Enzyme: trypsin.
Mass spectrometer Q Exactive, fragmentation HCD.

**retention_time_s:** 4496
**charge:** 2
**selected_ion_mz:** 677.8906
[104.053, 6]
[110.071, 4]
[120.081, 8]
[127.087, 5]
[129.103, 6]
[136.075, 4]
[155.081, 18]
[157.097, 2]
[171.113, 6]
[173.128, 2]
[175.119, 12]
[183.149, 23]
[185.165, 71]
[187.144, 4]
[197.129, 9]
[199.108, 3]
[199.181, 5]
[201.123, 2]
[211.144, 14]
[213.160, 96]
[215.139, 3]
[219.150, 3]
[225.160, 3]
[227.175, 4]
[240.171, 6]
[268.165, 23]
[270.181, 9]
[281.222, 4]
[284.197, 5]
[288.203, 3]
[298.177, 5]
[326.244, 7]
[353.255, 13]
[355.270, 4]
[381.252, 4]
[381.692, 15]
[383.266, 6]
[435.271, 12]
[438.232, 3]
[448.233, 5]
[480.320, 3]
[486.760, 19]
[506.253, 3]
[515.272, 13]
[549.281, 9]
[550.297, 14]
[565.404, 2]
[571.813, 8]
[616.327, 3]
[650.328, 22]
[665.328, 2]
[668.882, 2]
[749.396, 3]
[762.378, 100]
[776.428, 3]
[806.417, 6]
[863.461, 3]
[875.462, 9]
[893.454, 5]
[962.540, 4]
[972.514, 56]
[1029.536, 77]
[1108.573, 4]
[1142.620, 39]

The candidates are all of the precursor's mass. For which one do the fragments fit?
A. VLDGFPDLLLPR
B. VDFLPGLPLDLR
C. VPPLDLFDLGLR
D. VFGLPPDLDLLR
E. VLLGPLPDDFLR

Candidate E. Tally of matched b and y ions: 4 for A, 2 for B, 3 for C, 2 for D and 19 for E.

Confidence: confident, 99%
Fragment annotation:
imm. F 120.081
int(GP-CO) 127.087
int(GP) 155.081
int(LG) 171.113
y1 175.119
int(PL-CO) 183.149
a2 185.165
int(LL-CO) 199.181
int(PL) 211.144
b2 213.160
int(LL) 227.175
int(LGP) 268.165
int(LLG) 284.197
y2 288.203
b3 326.244
a4 355.270
int(LLGP) 381.252
y6^2+ 381.692
b4 383.266
y3 435.271
y7^2+ 438.232
b5 480.320
y8^2+ 486.760
y9^2+ 515.272
y4 550.297
y10^2+ 571.813
y5 665.328
parent-H2O^2+ 668.882
y6 762.378
y7 875.462
y8 972.514
y9 1029.536
y10 1142.620